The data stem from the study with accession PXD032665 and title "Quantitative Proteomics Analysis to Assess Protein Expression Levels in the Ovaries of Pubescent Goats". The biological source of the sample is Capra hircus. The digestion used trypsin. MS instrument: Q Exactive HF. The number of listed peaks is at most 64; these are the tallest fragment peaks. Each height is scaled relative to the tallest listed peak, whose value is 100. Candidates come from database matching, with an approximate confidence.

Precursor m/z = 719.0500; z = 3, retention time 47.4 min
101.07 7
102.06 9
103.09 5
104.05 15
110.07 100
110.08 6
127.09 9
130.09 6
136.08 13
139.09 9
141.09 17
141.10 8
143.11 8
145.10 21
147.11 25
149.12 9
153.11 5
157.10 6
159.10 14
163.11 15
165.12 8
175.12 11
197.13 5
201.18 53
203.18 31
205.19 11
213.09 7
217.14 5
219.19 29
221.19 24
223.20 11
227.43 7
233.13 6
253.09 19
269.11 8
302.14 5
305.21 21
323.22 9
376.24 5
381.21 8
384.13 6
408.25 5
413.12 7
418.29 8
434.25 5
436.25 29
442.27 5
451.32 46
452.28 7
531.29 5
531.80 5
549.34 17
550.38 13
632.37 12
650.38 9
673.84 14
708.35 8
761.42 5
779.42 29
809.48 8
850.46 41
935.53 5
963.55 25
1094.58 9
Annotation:
| m/z | ion |
|---|---|
| 451.32 | y1 +K[iTRAQ8plex] |
| 550.38 | y2 +V |
| 809.48 | y4 +C[Carbamidomethyl]V |
| 531.29 | y6^2 +HD |
| 436.25 | b1 +[iTRAQ8plex]-M |
| 549.34 | b2 +L |
| 650.38 | b3 +T |
| 779.42 | b4 +E |
| 850.46 | b5 +A |
| 963.55 | b6 +I |
| 1094.58 | b7 +M |
| 673.84 | b9^2 +HD |
| 632.37 | b3-H2O |
| 761.42 | b4-H2O |
| 408.25 | a1 |
| 253.09 | int HD |
| 269.11 | int MH |
| 384.13 | int MHD |
| 413.12 | int HDC[Carbamidomethyl] |
| 102.06 | imm(E) |
| 104.05 | imm(M) |
| 110.07 | imm(H) |
| 305.21 | intact tag |
| 531.80 | y6^2 isotope |
Possible sequences:
1. [iTRAQ8plex]-MLTEAIMHDC[Carbamidomethyl]VVK[iTRAQ8plex]	99%
Formula: C79[13C]14H159N23[15N]2O26S3
Calculated mass: 2154.1461 Da
Error: -8.3 ppm
Share of listed intensity explained: 50%
Bonds covered: 10 of 12
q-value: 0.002